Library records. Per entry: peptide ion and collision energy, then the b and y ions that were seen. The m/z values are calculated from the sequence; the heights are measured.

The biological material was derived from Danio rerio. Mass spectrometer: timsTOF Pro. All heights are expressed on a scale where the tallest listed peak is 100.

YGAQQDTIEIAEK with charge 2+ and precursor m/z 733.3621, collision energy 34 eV
221.0921	82	b2
292.1292	92	b3
347.1925	73	y3
420.1878	20	b4
460.2766	100	y4
589.3192	73	y5
663.2733	22	b6
702.4033	82	y6
803.4509	71	y7
918.4778	80	y8
1046.5364	69	y9
1119.5317	67	b10
1190.5688	18	b11

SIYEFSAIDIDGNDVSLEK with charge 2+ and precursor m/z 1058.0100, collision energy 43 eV
364.1867	49	b3
389.2395	79	y3
476.2715	63	y4
493.2293	11	b4
575.3399	100	y5
640.2977	42	b5
690.3668	10	y6
727.3297	26	b6
798.3668	47	b7
804.4098	16	y7
861.4312	11	y8
911.4509	24	b8
976.4582	44	y9
1026.4779	20	b9
1089.5422	12	y10
1139.5619	27	b10
1204.5692	10	y11
1254.5889	37	b11
1317.6532	51	y12
1388.6903	36	y13
1475.7224	10	y14
1622.7908	51	y15

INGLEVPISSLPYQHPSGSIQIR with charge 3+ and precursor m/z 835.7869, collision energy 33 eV
398.2398	70	b4
527.2824	31	b5
626.3508	59	b6
691.8624	38	y12++
723.4036	47	b7
791.9205	64	y14++
857.4839	14	y8
891.9785	38	y16++
940.5049	61	y17++
990.0391	100	y18++
1045.5494	42	b20++
1054.5604	50	y19++

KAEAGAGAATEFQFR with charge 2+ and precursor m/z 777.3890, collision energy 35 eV
329.1819	100	b3
400.2191	71	b4
450.2459	30	y3
457.2405	67	b5
528.2776	27	b6
585.2991	67	b7
597.3143	59	y4
656.3362	40	b8
726.3569	11	y5
727.3734	46	b9
827.4046	44	y6
828.4210	11	b10
898.4418	79	y7
957.4636	49	b11
969.4789	58	y8
1026.5004	67	y9
1097.5375	65	y10
1104.5320	70	b12
1154.5590	45	y11
1225.5961	11	y12
1232.5906	11	b13
1425.6758	14	y14

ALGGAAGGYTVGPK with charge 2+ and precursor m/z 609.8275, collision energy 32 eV
242.1499	7	b3
244.1656	5	y2
299.1714	21	b4
301.1870	18	y3
370.2085	24	b5
400.2554	32	y4
441.2456	6	b6
501.3031	36	y5
555.2885	15	b8
664.3665	6	y6
721.3879	16	y7
778.4094	100	y8
819.3995	10	b10
849.4465	60	y9
920.4836	24	y10
977.5051	23	y11
1034.5265	50	y12
1147.6106	6	y13

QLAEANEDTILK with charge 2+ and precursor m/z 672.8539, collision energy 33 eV
260.1969	7	y2
313.1870	51	b3
373.2809	31	y3
442.2296	14	b4
474.3286	70	y4
513.2667	43	b5
589.3555	45	y5
718.3981	39	y6
832.4411	100	y7
871.3792	8	b8
903.4782	89	y8
972.4269	17	b9
1032.5208	7	y9
1103.5579	21	y10
1216.6420	44	y11

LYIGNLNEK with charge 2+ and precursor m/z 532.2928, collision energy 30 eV
276.1554	20	y2
277.1547	45	b2
390.1983	100	y3
390.2387	21	b3
503.2824	64	y4
561.3031	49	b5
617.3253	24	y5
674.3468	78	y6
674.3872	24	b6
787.4308	28	y7
788.4301	67	b7
950.4942	12	y8

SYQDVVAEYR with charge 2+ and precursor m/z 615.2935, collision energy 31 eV
338.1823	20	y2
467.2249	51	y3
494.1881	47	b4
538.2620	84	y4
593.2566	76	b5
637.3304	49	y5
736.3988	55	y6
763.3621	35	b7
851.4258	35	y7
979.4843	100	y8

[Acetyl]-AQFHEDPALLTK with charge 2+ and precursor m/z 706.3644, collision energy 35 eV
242.1135	73	b2
248.1605	90	y2
361.2445	100	y3
389.1819	30	b3
474.3286	15	y4
526.2408	50	b4
545.3657	37	y5
642.4185	72	y6
655.2834	93	b5
757.4454	16	y7
770.3104	23	b6
867.3632	38	b7
886.4880	14	y8
938.4003	6	b8
1023.5469	39	y9
1051.4844	40	b9
1164.5684	23	b10
1265.6161	32	b11

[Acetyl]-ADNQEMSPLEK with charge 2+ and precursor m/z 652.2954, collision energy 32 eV
229.0819	34	b2
276.1554	42	y2
343.1248	33	b3
389.2395	16	y3
471.1834	43	b4
486.2922	84	y4
573.3243	100	y5
600.2260	64	b5
704.3647	84	y6
731.2665	13	b6
818.2985	8	b7
833.4073	40	y7
961.4659	20	y8
1075.5088	13	y9